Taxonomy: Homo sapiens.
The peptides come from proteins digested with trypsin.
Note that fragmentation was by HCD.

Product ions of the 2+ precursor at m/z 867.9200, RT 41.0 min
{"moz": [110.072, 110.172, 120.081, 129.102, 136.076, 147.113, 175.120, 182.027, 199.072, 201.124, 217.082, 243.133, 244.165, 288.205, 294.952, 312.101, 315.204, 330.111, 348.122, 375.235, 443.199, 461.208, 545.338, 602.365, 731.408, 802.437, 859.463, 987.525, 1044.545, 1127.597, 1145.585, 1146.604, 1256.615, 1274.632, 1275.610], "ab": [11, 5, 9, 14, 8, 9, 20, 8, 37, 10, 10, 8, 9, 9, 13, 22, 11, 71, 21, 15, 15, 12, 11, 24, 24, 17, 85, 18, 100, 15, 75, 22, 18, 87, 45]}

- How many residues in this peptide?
  Peptide length = 17 residues.

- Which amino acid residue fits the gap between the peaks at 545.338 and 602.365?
  The difference is 57.027, which corresponds to glycine (G), residue mass 57.021.

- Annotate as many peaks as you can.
  - y1, 175.120
- y2, 288.205
- y3, 375.235
- y5, 545.338
- y6, 602.365
- y7, 731.408
- y8, 802.437
- y9, 859.463
- y10, 987.525
- y11, 1044.545
- y12, 1145.585
- y13, 1274.632
- b2, 217.082
- b3, 348.122
- b4, 461.208
- y12-H2O, 1127.597
- y13-H2O, 1256.615
- b2-H2O, 199.072
- b3-H2O, 330.111
- b4-H2O, 443.199
- internal LS, 201.124
- internal IE, 243.133

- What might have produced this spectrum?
  (ac)-SSMIETGQGAEGGLSLR
How sure: 99%
Alternatives: n/a

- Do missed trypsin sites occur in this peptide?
  It has none.

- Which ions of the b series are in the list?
  b2, b3 and b4.

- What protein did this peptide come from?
  Regulator of G-protein signaling 3 (RGS3, P49796), residues 916 to 932.

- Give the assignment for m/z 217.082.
  At m/z 217.082 the ion is b2, which denotes the first 2 residues (SS), charge 1+.